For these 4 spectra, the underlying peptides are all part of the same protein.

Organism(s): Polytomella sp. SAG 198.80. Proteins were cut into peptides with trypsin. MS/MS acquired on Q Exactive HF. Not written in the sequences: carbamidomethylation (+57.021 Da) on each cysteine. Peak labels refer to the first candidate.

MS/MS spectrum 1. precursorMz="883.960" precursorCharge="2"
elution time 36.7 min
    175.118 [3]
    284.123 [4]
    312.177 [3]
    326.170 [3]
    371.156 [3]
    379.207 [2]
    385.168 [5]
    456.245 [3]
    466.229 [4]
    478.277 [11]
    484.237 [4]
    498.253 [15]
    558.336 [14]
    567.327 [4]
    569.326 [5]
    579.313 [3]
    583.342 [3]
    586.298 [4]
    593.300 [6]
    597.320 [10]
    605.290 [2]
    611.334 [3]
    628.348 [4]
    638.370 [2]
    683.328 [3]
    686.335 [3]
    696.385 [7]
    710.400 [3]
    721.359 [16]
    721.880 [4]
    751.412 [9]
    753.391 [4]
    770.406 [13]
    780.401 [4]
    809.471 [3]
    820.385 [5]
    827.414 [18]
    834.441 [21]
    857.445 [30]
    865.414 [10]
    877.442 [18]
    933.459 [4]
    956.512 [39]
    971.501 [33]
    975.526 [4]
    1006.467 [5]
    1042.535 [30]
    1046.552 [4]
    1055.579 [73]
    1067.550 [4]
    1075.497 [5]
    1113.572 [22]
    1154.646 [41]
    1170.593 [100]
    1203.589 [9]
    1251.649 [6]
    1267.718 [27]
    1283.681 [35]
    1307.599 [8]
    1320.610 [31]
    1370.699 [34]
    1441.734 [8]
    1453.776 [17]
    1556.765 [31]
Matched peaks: {"175.12": "y1 +R", "379.21": "y3 +FG", "478.28": "y4 +V", "593.30": "y5 +D", "721.36": "y6 +Q", "834.44": "y7 +I", "971.50": "y8 +H", "1042.54": "y9 +A", "1113.57": "y10 +A", "1170.59": "y11 +G", "1283.68": "y12 +L", "1370.70": "y13 +S", "1441.73": "y14 +A", "1556.77": "y15 +D", "827.41": "y16^2+ +P", "326.17": "b3 +LPD", "484.24": "b5 +AS", "597.32": "b6 +L", "1046.55": "b11", "466.23": "b5-18", "579.31": "b6-18", "456.25": "a5", "569.33": "a6", "284.12": "int(PDA)", "371.16": "int(PDAS)"}
Candidate: LPDASLGAAHIQDVFGR
Confidence: secure, 99%

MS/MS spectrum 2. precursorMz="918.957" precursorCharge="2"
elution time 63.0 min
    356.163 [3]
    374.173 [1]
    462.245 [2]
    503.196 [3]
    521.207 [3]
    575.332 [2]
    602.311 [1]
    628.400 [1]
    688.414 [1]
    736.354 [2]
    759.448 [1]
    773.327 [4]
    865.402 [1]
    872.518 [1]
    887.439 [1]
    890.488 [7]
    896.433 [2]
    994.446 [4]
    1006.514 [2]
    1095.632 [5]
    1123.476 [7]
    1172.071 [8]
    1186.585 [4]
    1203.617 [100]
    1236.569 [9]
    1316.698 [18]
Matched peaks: {"462.25": "y3 +WTR", "575.33": "y4 +L", "688.41": "y5 +L", "759.45": "y6 +A", "890.49": "y7 +M", "1203.62": "y10 +PTD", "602.31": "y10^2+", "1316.70": "y11 +L", "374.17": "b3 +ELM", "521.21": "b4 +M(ox)", "1186.59": "y10-17", "356.16": "b3-18", "503.20": "b4-18"}
Candidate: ELMM(ox)LPTDMALLWTR
Confidence: secure, 98%

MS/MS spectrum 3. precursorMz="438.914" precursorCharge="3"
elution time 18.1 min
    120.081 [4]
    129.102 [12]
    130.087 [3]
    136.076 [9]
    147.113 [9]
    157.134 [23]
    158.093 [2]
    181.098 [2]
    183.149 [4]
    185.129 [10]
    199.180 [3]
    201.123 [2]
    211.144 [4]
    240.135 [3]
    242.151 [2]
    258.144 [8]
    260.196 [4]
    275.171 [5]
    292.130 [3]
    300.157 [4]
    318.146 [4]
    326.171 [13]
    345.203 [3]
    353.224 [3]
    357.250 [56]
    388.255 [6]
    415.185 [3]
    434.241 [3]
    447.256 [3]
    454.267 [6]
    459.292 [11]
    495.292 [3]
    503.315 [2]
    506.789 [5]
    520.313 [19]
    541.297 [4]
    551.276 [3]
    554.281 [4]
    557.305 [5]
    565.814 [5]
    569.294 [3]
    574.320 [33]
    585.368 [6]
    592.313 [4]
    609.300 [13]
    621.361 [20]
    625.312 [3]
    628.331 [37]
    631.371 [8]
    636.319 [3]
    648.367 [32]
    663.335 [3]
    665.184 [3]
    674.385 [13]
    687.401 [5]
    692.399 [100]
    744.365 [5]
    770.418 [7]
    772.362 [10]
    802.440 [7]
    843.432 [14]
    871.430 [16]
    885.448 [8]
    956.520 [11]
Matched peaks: {"147.11": "y1 +K", "275.17": "y2 +Q", "388.26": "y3 +L", "459.29": "y4 +A", "574.32": "y5 +D", "687.40": "y6 +I", "506.79": "y9^2+ +PLD", "628.33": "b6", "129.10": "y1-18", "130.09": "y1-17", "258.14": "y2-17", "495.29": "b5-18", "300.16": "int(IDA)", "326.17": "int(PLD)", "415.19": "int(DIDA)", "454.27": "int(KPLD)", "554.28": "int(PLDID)"}
Candidate: SSKPLDIDALQK
Confidence: secure, 99%

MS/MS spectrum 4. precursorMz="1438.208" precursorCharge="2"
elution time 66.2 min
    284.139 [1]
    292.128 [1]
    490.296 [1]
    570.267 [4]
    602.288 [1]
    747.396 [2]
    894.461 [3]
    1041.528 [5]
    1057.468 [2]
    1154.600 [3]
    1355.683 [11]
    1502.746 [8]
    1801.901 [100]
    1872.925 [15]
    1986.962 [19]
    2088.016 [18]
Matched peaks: {"490.30": "y4", "747.40": "y6 +QE", "894.46": "y7 +F", "1041.53": "y8 +F", "1154.60": "y9 +L", "1355.68": "y11 +SN", "1502.75": "y12 +F", "1801.90": "y15 +PTT", "1872.93": "y16 +A", "1986.96": "y17 +N", "2088.02": "y18 +T", "292.13": "b3 +SGF", "602.29": "b6 +VNP", "1057.47": "b10-17", "284.14": "int(PW)"}
Candidate: SGFVNPWTNAPTTFSNLFFQELTTR
Confidence: secure, 99%

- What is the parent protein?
  Cytochrome c peroxidase, mitochondrial (PPAR00522_LOCUS15961, A0A7S0V7B4, Polytomella parva).

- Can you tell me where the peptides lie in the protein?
  SSKPLDIDALQK (90-101), LPDASLGAAHIQDVFGR (232-248), SGFVNPWTNAPTTFSNLFFQELTTR (273-297), ELMMLPTDMALLWTR (316-330).

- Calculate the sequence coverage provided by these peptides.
  Together they cover 69 out of 371 residues (19%).